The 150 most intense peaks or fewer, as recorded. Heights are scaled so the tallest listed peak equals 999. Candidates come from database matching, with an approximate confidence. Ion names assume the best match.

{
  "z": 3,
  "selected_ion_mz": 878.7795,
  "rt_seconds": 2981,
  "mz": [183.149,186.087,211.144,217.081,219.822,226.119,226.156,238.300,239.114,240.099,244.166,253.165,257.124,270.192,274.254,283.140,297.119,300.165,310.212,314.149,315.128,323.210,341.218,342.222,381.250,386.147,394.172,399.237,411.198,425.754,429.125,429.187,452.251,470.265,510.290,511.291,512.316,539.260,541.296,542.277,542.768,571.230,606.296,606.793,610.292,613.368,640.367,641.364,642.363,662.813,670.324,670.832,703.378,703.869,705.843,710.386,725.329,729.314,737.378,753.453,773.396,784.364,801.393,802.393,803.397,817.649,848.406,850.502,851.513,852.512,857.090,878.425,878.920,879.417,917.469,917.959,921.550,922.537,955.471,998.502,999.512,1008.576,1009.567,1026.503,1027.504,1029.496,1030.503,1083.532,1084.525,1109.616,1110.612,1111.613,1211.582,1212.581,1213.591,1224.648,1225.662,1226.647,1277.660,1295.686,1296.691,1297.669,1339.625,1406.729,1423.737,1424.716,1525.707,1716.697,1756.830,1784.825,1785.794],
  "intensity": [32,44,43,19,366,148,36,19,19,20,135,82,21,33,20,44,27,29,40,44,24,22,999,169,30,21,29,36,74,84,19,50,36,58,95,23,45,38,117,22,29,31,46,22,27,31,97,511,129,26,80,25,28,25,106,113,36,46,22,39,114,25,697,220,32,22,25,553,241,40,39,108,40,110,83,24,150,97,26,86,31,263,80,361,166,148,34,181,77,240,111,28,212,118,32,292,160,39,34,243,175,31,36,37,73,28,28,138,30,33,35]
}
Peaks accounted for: 244.166: y2, 341.218: y3, 470.265: y4, 541.296: y5, 640.367: y6, 753.453: y7, 850.502: y8, 425.754: y8++, 921.550: y9, 1008.576: y10, 1109.616: y11, 1224.648: y12, 1295.686: y13, 1423.737: y14, 917.469: y18++, 270.192: b2, 399.237: b3, 512.316: b4, 641.364: b5, 801.393: b6, 1026.503: b8, 1083.532: b9, 1211.582: b10, 606.296: b10++, 670.324: b11++, 705.843: b12++, 1525.707: b13, 1784.825: b16, 226.156: y2-H2O, 323.210: y3-H2O, 452.251: y4-H2O, 1277.660: y13-H2O, 1406.729: y14-NH3, 703.378: y14-H2O++, 703.869: y14-NH3++, 253.165: b2-NH3, 784.364: b6-NH3, 613.368: a5, 773.396: a6, 1756.830: a16, 183.149: internal PL-CO, 186.087: internal QG, 211.144: internal PL, 217.081: internal DT, 226.119: internal PQ, 257.124: internal QQ, 283.140: internal PQG, 310.212: internal PLV, 315.128: internal QAD, 381.250: internal APLV, 386.147: internal C[+57.0215]PQ, 411.198: internal PQGQ, 510.290: internal PLVAE, 539.260: internal PQGQQ, 610.292: internal PQGQQA, 342.222: y3 13C, 511.291: internal PLVAE 13C, 606.793: b10++ 13C, 642.363: b5 13C, 802.393: b6 13C, 803.397: b6 13C2, 851.513: y8 13C, 852.512: y8 13C2, 1027.504: b8 13C, 1110.612: y11 13C, 1111.613: y11 13C2, 1212.581: b10 13C, 1213.591: b10 13C2, 1296.691: y13 13C
Ranked matches: {"IRELEC[+57.0215]PQGQQADTSAPLVAEPPK": "very high, 99%"}
Theoretical neutral mass: 2633.3119 Da; Precursor error: +1.8 ppm; Cleavages seen: 20 of 23; Source protein: Titin (sls, Q9I7U4); Organism: Drosophila melanogaster; Residues whose order the peaks leave open: I1-R2, P7-Q8, P23-K24

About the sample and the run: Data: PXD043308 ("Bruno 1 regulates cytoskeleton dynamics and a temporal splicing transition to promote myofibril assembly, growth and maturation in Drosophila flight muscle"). Biological source: Drosophila melanogaster. Sample details: material: flight muscle. Protease: trypsin. Instrument and fragmentation method: Q Exactive HF, HCD.